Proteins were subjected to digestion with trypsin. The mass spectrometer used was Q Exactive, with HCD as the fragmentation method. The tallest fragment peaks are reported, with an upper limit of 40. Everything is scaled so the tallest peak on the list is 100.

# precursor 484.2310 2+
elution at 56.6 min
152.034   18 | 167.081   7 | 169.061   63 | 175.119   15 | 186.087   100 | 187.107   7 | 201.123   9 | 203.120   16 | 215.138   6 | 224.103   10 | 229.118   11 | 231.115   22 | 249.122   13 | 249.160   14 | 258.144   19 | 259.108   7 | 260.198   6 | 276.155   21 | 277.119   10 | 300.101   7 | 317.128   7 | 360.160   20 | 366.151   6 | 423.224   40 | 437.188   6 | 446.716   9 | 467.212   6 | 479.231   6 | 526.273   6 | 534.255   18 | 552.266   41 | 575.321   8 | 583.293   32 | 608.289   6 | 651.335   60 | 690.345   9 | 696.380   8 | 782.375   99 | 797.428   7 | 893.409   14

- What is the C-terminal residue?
  Lysine [K].

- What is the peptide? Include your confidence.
    GQMVEFEK (0.99)

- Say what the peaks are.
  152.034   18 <none> | 167.081   7 <none> | 169.061   63 <b2-NH3> | 175.119   15 <none> | 186.087   100 <b2> | 187.107   7 <none> | 201.123   9 <int(VE-CO)> | 203.120   16 <int(MV-CO)> | 215.138   6 <none> | 224.103   10 <none> | 229.118   11 <int(VE)> | 231.115   22 <int(MV)> | 249.122   13 <int(EF-CO)> | 249.160   14 <none> | 258.144   19 <y2-H2O> | 259.108   7 <int(EF-H2O)> | 260.198   6 <none> | 276.155   21 <y2> | 277.119   10 <int(EF)> | 300.101   7 <b3-NH3> | 317.128   7 <b3> | 360.160   20 <int(MVE)> | 366.151   6 <none> | 423.224   40 <y3> | 437.188   6 <none> | 446.716   9 <y7-H2O++> | 467.212   6 <none> | 479.231   6 <none> | 526.273   6 <none> | 534.255   18 <y4-H2O> | 552.266   41 <y4> | 575.321   8 <none> | 583.293   32 <none> | 608.289   6 <none> | 651.335   60 <y5> | 690.345   9 <none> | 696.380   8 <none> | 782.375   99 <y6> | 797.428   7 <none> | 893.409   14 <y7-NH3>